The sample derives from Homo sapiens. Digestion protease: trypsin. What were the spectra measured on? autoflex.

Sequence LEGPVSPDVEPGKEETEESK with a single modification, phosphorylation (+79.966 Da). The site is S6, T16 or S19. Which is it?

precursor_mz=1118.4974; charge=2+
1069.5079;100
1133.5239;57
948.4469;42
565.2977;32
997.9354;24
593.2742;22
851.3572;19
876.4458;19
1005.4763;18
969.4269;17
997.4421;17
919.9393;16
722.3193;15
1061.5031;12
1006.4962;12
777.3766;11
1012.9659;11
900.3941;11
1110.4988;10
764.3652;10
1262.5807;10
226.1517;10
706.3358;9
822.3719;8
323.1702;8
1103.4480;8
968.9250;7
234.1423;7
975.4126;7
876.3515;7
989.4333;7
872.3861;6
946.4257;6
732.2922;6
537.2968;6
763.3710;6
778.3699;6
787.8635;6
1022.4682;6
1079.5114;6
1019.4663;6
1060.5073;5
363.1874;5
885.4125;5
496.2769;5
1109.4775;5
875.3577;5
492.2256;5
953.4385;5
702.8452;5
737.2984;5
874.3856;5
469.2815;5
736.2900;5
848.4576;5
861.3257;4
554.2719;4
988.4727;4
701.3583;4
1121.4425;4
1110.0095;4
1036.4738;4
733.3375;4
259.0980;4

The modification must be on S6, not on T16, to fit y5 at 593.2742, y7 at 851.3572 and y10 at 1133.5239. On the basis of y5 at 593.2742, y7 at 851.3572 and y10 at 1133.5239, the site that fits is S6, not S19. site: S6 | peptide: LEGPVS[Phospho]PDVEPGKEETEESK.

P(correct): 99%
Assignments: y2 (234.1423), y3 (363.1874), y4 (492.2256), b5 (496.2769), b6-H3PO4 (565.2977), y5 (593.2742), y6 (722.3193), b8-H3PO4 (777.3766), y14-H2O++ (778.3699), b15++ (822.3719), y7 (851.3572), b8 (875.3577), b9-H3PO4 (876.4458), y17-H3PO4++ (919.9393), y18-H3PO4++ (948.4469), y17++ (968.9250), y18++ (997.4421), y18++ iso1 (997.9354), b10-H3PO4 (1005.4763), y19-H3PO4++ (1012.9659), y9-NH3 (1019.4663), y9 (1036.4738), precursor-H3PO4++ (1069.5079), b10 (1103.4480), precursor-H2O++ (1109.4775), y10 (1133.5239), y11 (1262.5807)